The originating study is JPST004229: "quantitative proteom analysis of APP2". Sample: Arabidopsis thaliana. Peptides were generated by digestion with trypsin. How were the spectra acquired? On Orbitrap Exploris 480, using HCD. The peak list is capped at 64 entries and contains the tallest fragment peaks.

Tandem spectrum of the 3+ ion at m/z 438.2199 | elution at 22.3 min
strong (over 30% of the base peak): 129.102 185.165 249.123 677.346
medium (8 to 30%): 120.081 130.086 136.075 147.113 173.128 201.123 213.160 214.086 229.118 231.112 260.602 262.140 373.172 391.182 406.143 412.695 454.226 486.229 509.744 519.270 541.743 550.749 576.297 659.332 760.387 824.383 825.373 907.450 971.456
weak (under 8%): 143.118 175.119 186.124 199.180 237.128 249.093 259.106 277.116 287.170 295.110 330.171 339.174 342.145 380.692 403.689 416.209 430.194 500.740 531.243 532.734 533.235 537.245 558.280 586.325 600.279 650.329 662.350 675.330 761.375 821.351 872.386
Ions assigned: 120.08 -> imm. F, 129.10 -> y(1)-H2O, 130.09 -> y(1)-NH3, 147.11 -> y(1), 185.17 -> a(2), 186.12 -> internal GK, 201.12 -> internal VE-CO, 213.16 -> b(2), 229.12 -> internal VE, 249.12 -> internal EF-CO, 259.11 -> internal EF-H2O, 262.14 -> y(2), 277.12 -> internal EF, 287.17 -> internal TGK, 295.11 -> internal FM(ox), 330.17 -> y(6)-H2O 2+, 339.17 -> y(6) 2+, 373.17 -> y(3)-H2O, 391.18 -> y(3), 403.69 -> y(7)-H2O 2+, 412.70 -> y(7) 2+, 430.19 -> internal GKED, 454.23 -> y(8)-CH4SO 2+, 486.23 -> y(8) 2+, 541.74 -> y(9)-H2O 2+, 550.75 -> y(9) 2+, 576.30 -> y(5), 600.28 -> y(10) 2+, 659.33 -> y(6)-H2O, 677.35 -> y(6), 760.39 -> y(7)-CH4SO, 824.38 -> y(7), 907.45 -> y(8)-CH4SO, 971.46 -> y(8)
Peptide call: LVEFM(ox)TGKEDK
Probability: 99%
Chemical formula: C57H93N13O20S
Monoisotopic mass: 1311.6381 Da
Matched intensity: 73%
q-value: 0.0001